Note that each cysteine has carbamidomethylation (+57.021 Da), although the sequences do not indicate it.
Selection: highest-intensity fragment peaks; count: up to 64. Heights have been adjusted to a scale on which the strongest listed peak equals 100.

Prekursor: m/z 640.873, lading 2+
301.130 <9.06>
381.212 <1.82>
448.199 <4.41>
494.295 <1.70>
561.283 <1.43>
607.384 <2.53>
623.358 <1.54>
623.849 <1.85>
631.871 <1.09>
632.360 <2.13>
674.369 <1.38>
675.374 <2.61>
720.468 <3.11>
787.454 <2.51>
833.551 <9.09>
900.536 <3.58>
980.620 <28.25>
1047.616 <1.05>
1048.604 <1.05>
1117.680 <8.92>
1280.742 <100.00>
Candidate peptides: {"YHFLILLFSK": 0.99}
Modifications: none
Theoretical neutral mass: 1279.7329 Da
Share of listed intensity explained: 96%
Bonds covered: 8 of 9
Protein match: FACT complex subunit SSRP1 (Ssrp1, Q08943)
Residues: 270-279
Organism: Mus musculus
Residues the ladder does not order: S9-K10
Peak labels:
ion	m/z
prec+	1280.742
y8+	980.620
y7+	833.551
b2+	301.130
y9+	1117.680
b3+	448.199
b7+	900.536
y6+	720.468
y5+	607.384
b6+	787.454
prec-NH3++	632.360
y3+	381.212
y4+	494.295
b4+	561.283
b5+	674.369
prec-H2O++	631.871
b8+	1047.616

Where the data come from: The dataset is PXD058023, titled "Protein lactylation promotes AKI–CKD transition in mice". Biological source: Mus musculus. Sample conditions: material: kidney. Cleaved with trypsin. The instrument used was timsTOF Pro. These are deconvoluted peaks, so an ion of higher charge, the precursor included, can appear at its 1+ m/z.